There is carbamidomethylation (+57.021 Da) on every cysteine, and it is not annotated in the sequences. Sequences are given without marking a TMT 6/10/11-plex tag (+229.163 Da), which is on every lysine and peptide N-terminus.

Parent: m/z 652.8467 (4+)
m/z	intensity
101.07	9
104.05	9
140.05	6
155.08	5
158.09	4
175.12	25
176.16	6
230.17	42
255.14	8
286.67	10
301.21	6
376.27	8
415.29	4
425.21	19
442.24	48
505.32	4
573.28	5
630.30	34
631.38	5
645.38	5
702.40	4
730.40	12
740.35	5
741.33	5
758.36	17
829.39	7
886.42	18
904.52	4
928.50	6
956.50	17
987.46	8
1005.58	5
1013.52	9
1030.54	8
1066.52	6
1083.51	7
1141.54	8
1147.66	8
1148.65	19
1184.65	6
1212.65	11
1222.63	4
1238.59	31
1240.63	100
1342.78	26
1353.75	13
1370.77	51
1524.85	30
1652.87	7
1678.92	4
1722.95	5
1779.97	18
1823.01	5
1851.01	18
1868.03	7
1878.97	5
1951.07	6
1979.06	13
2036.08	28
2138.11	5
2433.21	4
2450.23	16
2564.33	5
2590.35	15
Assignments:
mz,ion
101.07,Imm-Q
104.05,Imm-M
155.08,internal-GP
158.09,y1-NH3
175.12,y1
230.17,intact tag
255.14,y2-NH3
286.67,b3++
415.29,internal-GK
425.21,y4-NH3
442.24,y4
573.28,y5
630.30,y6
730.40,b5
741.33,y7-NH3
758.36,y7
829.39,y8
886.42,y9
928.50,a7
956.50,b7
987.46,y10
1013.52,b8
1141.54,y12
1238.59,y13
1342.78,a9
1353.75,b9-NH3
1370.77,b9
1524.85,b11
1652.87,y15
1722.95,b13
1779.97,b14
1823.01,a15
1851.01,b15
1878.97,y17
1951.07,a16
1979.06,b16
2036.08,b17
Peptide: RGETGPQ[Deamidated]GKPGPTGAQGMP[Oxidation]GPR - 99%
PTMs: deamidation on Q7 and oxidation on P19 | Chemical formula: C104[13C]8H184N32[15N]2O35S | Calculated monoisotopic mass: 2607.3593 Da | Mass error: -0.6 ppm | Observed mass: 2607.358 Da

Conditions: The material is from Nematostella vectensis. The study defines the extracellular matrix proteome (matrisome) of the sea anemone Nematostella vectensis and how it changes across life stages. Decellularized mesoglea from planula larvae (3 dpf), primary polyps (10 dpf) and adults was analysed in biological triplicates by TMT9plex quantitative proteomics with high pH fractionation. Conditions of this sample: material: decellularized mesoglea (extracellular matrix). Peptides were produced with trypsin as the protease. Spectra were acquired on Q Exactive.